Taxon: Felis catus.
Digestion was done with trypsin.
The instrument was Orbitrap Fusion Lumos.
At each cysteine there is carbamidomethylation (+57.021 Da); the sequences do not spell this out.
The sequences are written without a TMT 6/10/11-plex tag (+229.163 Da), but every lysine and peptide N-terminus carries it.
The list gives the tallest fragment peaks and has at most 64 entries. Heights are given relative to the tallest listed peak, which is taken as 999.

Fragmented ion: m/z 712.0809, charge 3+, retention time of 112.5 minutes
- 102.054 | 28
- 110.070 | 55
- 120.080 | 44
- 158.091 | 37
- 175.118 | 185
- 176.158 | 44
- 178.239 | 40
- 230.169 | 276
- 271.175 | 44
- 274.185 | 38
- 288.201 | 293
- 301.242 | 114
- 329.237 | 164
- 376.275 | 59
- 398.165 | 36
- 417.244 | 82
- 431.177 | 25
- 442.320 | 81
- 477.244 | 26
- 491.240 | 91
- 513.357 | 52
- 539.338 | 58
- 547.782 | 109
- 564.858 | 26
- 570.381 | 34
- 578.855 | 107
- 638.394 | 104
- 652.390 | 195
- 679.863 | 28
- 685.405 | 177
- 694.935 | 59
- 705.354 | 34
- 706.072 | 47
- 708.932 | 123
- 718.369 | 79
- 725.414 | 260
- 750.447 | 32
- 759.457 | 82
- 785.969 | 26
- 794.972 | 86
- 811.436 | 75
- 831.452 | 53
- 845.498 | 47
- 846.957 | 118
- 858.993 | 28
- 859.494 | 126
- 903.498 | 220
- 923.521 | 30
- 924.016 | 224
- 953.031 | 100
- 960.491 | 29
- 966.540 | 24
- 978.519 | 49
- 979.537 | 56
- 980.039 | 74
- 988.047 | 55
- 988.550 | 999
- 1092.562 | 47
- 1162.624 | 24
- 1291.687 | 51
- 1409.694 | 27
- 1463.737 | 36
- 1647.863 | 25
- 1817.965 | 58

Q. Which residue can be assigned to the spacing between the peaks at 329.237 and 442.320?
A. The residue mass of leucine or isoleucine (L/I) is 113.084, which matches the gap of 113.083.

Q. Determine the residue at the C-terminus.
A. Arginine, i.e. R.

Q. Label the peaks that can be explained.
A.
* 102.05 = Imm-E
* 120.08 = Imm-F
* 158.09 = y1-NH3
* 175.12 = y1
* 230.17 = intact tag
* 271.18 = y2-NH3
* 288.20 = y2
* 301.24 = a1
* 329.24 = b1
* 417.24 = y3
* 431.18 = int(TAEE)
* 442.32 = b2
* 513.36 = b3
* 570.38 = b4
* 578.86 = b7 2+
* 652.39 = b8 2+
* 685.41 = b5
* 706.07 = prec-H2O 3+
* 708.93 = b9 2+
* 718.37 = y6
* 725.41 = y10 2+
* 750.45 = b10-H2O 2+
* 759.46 = b10 2+
* 785.97 = b11-H2O 2+
* 794.97 = b11 2+
* 811.44 = y12 2+
* 831.45 = y7
* 846.96 = y13 2+
* 859.49 = b12 2+
* 903.50 = y14 2+
* 924.02 = b13 2+
* 978.52 = y8
* 1092.56 = y9

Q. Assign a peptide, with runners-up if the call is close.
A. VLAGDKNFITAEELR, very high, 99%

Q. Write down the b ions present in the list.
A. b1, b2, b3, b4, b5, b7, b8, b9, b10, b11, b12 and b13.

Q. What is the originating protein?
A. Actinin alpha 4 (ACTN4, A0ABI8AA22), residues 967 to 981.